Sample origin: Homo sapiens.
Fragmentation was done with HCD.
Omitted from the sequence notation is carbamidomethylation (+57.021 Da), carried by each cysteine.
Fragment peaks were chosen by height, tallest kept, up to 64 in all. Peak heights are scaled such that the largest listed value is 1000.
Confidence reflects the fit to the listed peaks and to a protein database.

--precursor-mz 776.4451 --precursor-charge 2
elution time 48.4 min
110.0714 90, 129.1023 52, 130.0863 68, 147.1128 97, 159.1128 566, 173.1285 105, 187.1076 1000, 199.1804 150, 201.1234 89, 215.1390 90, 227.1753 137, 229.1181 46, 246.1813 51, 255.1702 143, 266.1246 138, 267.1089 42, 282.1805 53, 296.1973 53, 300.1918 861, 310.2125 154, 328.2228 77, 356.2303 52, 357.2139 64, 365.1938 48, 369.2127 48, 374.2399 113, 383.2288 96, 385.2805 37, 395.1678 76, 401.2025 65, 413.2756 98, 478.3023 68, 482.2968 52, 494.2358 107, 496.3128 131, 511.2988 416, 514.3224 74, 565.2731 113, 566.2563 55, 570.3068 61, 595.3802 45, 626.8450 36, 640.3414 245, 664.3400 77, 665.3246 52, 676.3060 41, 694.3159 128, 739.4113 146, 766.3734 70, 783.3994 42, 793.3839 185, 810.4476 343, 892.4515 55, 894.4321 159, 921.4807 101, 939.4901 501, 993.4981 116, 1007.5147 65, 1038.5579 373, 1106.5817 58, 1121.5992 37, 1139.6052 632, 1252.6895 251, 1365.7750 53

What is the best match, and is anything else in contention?
SVILTVEAVEHQVK [near certain]

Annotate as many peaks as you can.
110.0714: immonium H, 129.1023: y1-H2O, 130.0863: y1-NH3, 147.1128: y1, 159.1128: a2, 173.1285: TV-CO internal, 187.1076: b2, 199.1804: IL-CO internal, 201.1234: TV internal, 215.1390: LT internal, 227.1753: IL internal, 229.1181: VE internal, 246.1813: y2, 266.1246: HQ internal, 267.1089: EH internal, 282.1805: b3-H2O, 300.1918: b3, 310.2125: ILT-H2O internal, 328.2228: ILT internal, 356.2303: y3-H2O, 357.2139: y3-NH3, 365.1938: HQV internal, 374.2399: y3, 385.2805: a4, 395.1678: EHQ internal, 401.2025: TVEA internal, 413.2756: b4, 494.2358: VEHQ internal, 496.3128: b5-H2O, 511.2988: y4, 514.3224: b5, 570.3068: y10²⁺, 595.3802: b6-H2O, 626.8450: y11²⁺, 640.3414: y5, 739.4113: y6, 810.4476: y7, 921.4807: y8-H2O, 939.4901: y8, 1038.5579: y9, 1121.5992: y10-H2O, 1139.6052: y10, 1252.6895: y11, 1365.7750: y12

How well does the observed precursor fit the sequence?
The deviation from the calculated m/z of 776.4407 is +5.7 ppm.

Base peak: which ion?
mz=187.1076; ion=b2; description=the first 2 residues (SV), charge 1+

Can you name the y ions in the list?
y1, y2, y3, y4, y5, y6, y7, y8, y9, y10, y11 and y12.

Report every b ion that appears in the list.
b2, b3, b4 and b5.